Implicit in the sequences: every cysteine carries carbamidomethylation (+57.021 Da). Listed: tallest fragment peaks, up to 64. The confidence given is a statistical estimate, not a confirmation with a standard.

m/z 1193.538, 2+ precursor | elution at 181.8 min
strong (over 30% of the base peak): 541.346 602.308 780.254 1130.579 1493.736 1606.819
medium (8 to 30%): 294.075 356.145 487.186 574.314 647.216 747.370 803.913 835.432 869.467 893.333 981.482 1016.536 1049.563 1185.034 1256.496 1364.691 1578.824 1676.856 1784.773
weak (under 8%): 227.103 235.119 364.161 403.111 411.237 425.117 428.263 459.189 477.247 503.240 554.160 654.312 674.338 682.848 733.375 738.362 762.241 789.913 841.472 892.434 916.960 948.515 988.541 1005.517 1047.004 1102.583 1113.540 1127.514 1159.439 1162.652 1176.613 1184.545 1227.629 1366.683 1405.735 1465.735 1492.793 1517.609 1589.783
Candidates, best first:
* RQMSVPGIFNPHEIPEEMCD: confident, 99%
Elemental formula: C101H156N28O33S3; Intensity explained: 78%; Bonds covered: 12 of 19; Species: Homo sapiens; Residues whose order the peaks leave open: R1-S4, P6-I8, P15-E16, C19-D20
Matched peaks: y2 (294.08), y3 (425.12), y4 (554.16), y6 (780.25), y7 (893.33), y9 (1159.44), y10 (1256.50), y12 (1517.61), y15 (1784.77), b4 (503.24), b5 (602.31), b8 (869.47), b9 (1016.54), b10 (1130.58), b11 (1227.63), b12 (1364.69), b12^2+ (682.85), b13 (1493.74), b13^2+ (747.37), b14 (1606.82), b14^2+ (803.91), b16^2+ (916.96), b17^2+ (981.48), b18^2+ (1047.00), y6-H2O (762.24), b12-NH3^2+ (674.34), b14-NH3 (1589.78), a5 (574.31), a8 (841.47), a9 (988.54), a10 (1102.58), a13 (1465.74), a14 (1578.82), precursor-NH3^2+ (1185.03), PE internal (227.10), PH internal (235.12), PEE internal (356.15), PHE internal (364.16), PHEI internal (477.25), PEEM internal (487.19), PEEMC internal (647.22)

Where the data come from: The specimen is from Homo sapiens. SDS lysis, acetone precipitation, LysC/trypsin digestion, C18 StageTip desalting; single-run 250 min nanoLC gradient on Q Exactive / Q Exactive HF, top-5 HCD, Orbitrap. The sample: material: high-grade serous ovarian tumour tissue; clinical group: high-grade serous ovarian cancer. Acquired with HCD fragmentation.